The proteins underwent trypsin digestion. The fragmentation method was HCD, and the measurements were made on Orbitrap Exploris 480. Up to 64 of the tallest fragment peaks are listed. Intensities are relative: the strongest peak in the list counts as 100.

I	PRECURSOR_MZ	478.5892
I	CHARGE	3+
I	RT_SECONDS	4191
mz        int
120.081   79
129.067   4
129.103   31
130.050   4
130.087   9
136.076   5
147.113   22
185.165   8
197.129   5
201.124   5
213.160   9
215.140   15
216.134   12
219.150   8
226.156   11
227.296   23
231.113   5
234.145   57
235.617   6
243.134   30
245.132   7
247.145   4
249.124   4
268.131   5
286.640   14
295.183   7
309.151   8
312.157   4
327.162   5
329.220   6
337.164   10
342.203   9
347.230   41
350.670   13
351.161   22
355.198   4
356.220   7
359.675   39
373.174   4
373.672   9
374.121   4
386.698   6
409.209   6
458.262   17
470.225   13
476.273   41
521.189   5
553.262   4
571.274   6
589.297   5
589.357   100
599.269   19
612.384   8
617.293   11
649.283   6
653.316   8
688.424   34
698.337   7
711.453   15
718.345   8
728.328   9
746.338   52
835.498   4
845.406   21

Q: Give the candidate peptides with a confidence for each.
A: PKEDEFVLELSK (high)

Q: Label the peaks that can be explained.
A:
120.08	imm F
129.10	y(1)-H2O
130.09	y(1)-NH3
147.11	y(1)
185.17	int VL-CO
201.12	int LS
213.16	int VL
215.14	int LE-CO
216.13	y(2)-H2O
219.15	int FV-CO
226.16	b(2)
234.15	y(2)
235.62	b(4) 2+
243.13	int LE
247.15	int FV
295.18	y(5) 2+
329.22	y(3)-H2O
342.20	int VLE
347.23	y(3)
355.20	b(3)
356.22	int LEL
373.17	int KED
373.67	b(6) 2+
374.12	int EDE
458.26	y(4)-H2O
470.23	b(4)
476.27	y(4)
521.19	int EDEF
571.27	a(5)
589.36	y(5)
599.27	b(5)
688.42	y(6)
718.35	a(6)
728.33	b(6)-H2O
746.34	b(6)
835.50	y(7)
845.41	b(7)

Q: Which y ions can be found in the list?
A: y1, y2, y3, y4, y5, y6 and y7.